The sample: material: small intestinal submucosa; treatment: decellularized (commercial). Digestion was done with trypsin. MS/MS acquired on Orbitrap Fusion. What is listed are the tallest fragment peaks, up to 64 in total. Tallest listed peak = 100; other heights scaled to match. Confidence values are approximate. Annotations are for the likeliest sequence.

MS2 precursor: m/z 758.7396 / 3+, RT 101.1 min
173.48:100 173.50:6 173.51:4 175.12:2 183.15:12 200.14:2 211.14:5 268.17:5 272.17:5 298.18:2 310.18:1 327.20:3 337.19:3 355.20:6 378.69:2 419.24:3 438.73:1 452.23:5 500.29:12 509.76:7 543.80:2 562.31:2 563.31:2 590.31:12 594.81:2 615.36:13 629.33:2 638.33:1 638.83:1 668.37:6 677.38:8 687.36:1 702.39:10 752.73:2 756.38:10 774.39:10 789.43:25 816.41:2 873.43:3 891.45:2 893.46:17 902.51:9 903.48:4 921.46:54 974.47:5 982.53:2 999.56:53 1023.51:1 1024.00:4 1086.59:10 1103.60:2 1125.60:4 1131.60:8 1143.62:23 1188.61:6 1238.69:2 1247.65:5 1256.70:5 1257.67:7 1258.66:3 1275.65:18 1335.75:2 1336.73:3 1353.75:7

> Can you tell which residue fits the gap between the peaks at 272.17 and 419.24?
A residue mass of 147.07, that of phenylalanine (F), matches the observed gap of 147.07.

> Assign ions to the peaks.
175.12 (y1+), 183.15 (internal PL-CO), 211.14 (internal PL), 268.17 (internal PLG), 272.17 (y2+), 298.18 (internal SPL), 355.20 (internal PLGS), 378.69 (b8-H2O++), 419.24 (y3+), 452.23 (b9-H2O++), 500.29 (y9++), 509.76 (b10++), 543.80 (y10++), 562.31 (a6+), 563.31 (y11-H2O++), 590.31 (b6+), 594.81 (b12++), 615.36 (y5+), 629.33 (b13-H2O++), 638.33 (b13++), 638.83 (b13++ 13C), 668.37 (y13-H2O++), 677.38 (y13++), 687.36 (b7+), 702.39 (y6+), 752.73 (precursor-H2O+++), 756.38 (b8-H2O+), 774.39 (b8+), 789.43 (y7+), 893.46 (a9+), 902.51 (y8+), 921.46 (b9+), 982.53 (y9-NH3+), 999.56 (y9+), 1086.59 (y10+), 1103.60 (a11+), 1125.60 (y11-H2O+), 1131.60 (b11+), 1143.62 (y11+), 1188.61 (b12+), 1238.69 (y12-H2O+), 1247.65 (a13+), 1256.70 (y12+), 1275.65 (b13+), 1335.75 (y13-H2O+), 1336.73 (y13-NH3+), 1353.75 (y13+)

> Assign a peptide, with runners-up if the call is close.
RTFGGAPSFPLGSPLSSPVFPR, 0.99

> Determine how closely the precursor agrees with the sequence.
The calculated m/z comes out at 758.7392, for an error of +0.6 ppm.